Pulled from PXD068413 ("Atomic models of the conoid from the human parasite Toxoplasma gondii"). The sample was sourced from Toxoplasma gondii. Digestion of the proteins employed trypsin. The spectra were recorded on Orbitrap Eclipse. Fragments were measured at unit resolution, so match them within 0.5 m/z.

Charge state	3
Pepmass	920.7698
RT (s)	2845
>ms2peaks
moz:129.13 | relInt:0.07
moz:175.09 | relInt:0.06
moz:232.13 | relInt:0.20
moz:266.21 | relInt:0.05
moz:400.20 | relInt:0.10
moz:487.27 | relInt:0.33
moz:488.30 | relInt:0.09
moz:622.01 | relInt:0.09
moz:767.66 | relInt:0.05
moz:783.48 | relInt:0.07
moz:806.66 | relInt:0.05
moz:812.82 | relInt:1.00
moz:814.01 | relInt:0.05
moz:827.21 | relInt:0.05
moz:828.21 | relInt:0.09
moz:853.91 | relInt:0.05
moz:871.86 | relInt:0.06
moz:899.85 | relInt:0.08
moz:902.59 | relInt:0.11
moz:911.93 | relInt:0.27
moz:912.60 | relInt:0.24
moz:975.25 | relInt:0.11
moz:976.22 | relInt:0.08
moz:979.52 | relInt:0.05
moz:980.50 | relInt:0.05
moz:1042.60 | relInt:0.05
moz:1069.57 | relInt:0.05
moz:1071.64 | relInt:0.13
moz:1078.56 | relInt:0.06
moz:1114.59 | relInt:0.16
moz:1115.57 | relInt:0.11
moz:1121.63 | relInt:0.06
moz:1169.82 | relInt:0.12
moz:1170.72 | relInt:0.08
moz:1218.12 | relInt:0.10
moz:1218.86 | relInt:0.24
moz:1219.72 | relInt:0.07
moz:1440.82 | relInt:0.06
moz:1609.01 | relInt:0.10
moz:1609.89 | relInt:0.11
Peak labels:
175.09  y1
487.27  y4
488.30  y4 isotope
622.01  y11^2
812.82  y23^3
827.21  y15^2
902.59  y8
1042.60  b20-18^2
1114.59  y10
1115.57  y10 isotope
1169.82  y22^2
1218.12  y23^2
Suggested sequence: EPVPPVSSDEAPVVDKPDNEGDPQSR, probability 90%
Mods: none
Molecular formula: C116H182N32O46
Monoisotopic mass: 2759.2886 Da
Cleavages seen: 8 of 25
Source protein: Transmembrane protein (TGME49_216060, A0A125YJI6)
Organism: Toxoplasma gondii
Precursor neutral mass: 2759.288 Da
Residues the ladder does not order: E1-V3, P5-A11, P12-D15, P17-D18, N19-D22, P23-S25